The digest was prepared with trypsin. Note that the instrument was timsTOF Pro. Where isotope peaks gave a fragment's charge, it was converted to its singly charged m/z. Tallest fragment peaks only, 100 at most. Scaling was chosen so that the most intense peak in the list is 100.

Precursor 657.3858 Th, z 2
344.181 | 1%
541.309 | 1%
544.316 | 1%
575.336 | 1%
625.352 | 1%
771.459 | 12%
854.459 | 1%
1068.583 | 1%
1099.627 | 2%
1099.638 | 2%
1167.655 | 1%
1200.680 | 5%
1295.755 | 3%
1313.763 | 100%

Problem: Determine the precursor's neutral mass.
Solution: M = (m/z − 1.00728) × 2 = 1312.757 Da.

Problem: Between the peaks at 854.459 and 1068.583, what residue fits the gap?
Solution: The two peaks differ by 214.124; this matches lysine (K) with hydroxyisobutyrylation, residue mass 214.132.

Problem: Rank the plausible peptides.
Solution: LTEAKPVDK(hib)VK [high]

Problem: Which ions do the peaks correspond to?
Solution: 344.181 b3, 541.309 y9-H2O++, 575.336 y4, 771.459 y6, 854.459 b8, 1068.583 b9, 1099.638 y9, 1167.655 b10, 1200.680 y10, 1313.763 precursor

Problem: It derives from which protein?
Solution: Large ribosomal subunit protein bL12m (Mrpl12, Q9DB15), residues 137 to 147.